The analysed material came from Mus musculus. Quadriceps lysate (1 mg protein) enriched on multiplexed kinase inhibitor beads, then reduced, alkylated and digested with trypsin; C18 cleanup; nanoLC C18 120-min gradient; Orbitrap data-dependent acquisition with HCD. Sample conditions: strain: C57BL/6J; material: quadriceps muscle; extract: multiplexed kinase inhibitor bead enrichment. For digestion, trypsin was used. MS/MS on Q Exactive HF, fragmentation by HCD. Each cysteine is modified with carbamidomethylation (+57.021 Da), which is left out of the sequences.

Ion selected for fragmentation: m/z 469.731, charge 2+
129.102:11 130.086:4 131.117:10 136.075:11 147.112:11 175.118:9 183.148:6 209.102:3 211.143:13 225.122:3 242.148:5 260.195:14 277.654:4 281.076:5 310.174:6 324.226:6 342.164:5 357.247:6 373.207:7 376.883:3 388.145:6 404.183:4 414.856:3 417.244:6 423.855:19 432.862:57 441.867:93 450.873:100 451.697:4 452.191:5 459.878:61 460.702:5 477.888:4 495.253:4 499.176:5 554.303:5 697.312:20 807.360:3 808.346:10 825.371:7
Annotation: 147.112: y1, 310.174: y2, 495.253: y4, 697.312: y6, 825.371: y7, 242.148: b2, 129.102: y1-H2O, 130.086: y1-NH3, 807.360: y7-H2O, 808.346: y7-NH3, 404.183: y7-H2O(2+), 225.122: b2-NH3, 136.075: immonium Y
Candidate: IQSDNAYK
Assignment confidence: firm
Modifications: none
Monoisotopic mass: 937.4505 Da
Matched intensity: 18%
Cleavages seen: 5 of 7
Protein match: Nebulin (Neb, A0A571BF58)
Cleavage: one end was not made by the enzyme
Residues whose order the peaks leave open: S3-D4, N5-A6